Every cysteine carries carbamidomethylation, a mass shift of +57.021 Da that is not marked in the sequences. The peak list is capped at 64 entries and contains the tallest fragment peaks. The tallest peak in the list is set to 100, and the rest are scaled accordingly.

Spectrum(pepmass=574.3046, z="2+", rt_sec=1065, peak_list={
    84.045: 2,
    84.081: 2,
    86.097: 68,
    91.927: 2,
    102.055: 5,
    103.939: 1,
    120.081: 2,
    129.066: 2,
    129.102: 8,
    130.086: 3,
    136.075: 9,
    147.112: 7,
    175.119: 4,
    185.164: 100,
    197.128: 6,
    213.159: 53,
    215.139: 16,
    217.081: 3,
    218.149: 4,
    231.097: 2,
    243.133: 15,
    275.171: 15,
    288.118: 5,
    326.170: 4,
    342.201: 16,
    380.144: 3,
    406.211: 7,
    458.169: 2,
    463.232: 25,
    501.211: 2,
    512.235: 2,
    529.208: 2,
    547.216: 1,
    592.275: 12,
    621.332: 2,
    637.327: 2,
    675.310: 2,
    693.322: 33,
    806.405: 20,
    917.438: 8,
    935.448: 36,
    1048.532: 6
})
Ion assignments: 84.045 (immonium E-H2O) | 84.081 (immonium K-NH3) | 86.097 (immonium L/I) | 102.055 (immonium E) | 129.066 (internal-GA) | 129.102 (y(1)-H2O) | 130.086 (y(1)-NH3) | 147.112 (y(1)) | 185.164 (a(2)) | 197.128 (internal-IT-H2O) | 213.159 (b(2)) | 215.139 (internal-IT) | 218.149 (y(2)) | 231.097 (internal-TE) | 243.133 (internal-LE) | 275.171 (y(3)) | 288.118 (internal-TEG) | 342.201 (b(3)) | 406.211 (y(4)) | 463.232 (y(5)) | 592.275 (y(6)) | 675.310 (y(7)-H2O) | 693.322 (y(7)) | 806.405 (y(8)) | 917.438 (y(9)-H2O) | 935.448 (y(9)) | 1048.532 (y(10))
Peptide call: VLEITEGMGAK
Est. probability: 99%
PTMs: none
Monoisotopic mass: 1146.5955 Da
Precursor error: -0.7 ppm
Stretches of unproven order: none

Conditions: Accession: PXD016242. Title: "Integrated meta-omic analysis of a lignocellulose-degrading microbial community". The sample: organism: SEM1b microbial consortium (Ruminiclostridium thermocellum, Coprothermobacter proteolyticus, Methanothermobacter thermautotrophicus and others); material: cells from culture; medium: spruce cellulose medium; time: 18 h. enzyme=trypsin. The measurements used Q Exactive as the mass spectrometer and HCD for fragmentation.